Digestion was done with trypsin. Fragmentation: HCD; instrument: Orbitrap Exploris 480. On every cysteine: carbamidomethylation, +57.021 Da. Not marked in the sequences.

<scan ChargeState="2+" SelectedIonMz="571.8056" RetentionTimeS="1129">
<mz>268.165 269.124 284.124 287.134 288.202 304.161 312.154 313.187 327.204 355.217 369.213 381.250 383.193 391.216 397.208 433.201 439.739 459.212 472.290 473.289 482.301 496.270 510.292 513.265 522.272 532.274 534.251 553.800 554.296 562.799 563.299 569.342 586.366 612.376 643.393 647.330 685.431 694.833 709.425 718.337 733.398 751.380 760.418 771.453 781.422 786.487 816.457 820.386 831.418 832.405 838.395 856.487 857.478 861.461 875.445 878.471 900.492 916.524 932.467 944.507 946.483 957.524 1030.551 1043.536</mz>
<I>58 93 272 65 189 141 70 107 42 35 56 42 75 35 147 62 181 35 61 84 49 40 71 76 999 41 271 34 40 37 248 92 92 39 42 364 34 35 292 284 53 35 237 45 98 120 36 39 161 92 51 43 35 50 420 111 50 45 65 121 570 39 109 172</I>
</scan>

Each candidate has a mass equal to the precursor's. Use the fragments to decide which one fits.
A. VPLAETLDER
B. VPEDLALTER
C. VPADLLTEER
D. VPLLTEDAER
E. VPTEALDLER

VPADLLTEER, choice C.

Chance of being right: 0.99
Fragment assignments:
522.27: y9^2
946.48: y8
875.45: y7
647.33: y5
284.12: PAD internal
534.25: y4
760.42: y6
1043.54: y9
397.21: PADL internal
304.16: y2
513.27: y9-H2O^2
383.19: b4
510.29: PADLL internal
287.13: y2-NH3
433.20: y3
268.17: b3
562.80: prec-H2O^2
Likely also present: QALLADEDLR, 2+, precursor 572.30. Ions: y2 288.20, b3 313.19, y4 532.27, y6 718.34, y7 831.42, y8 944.51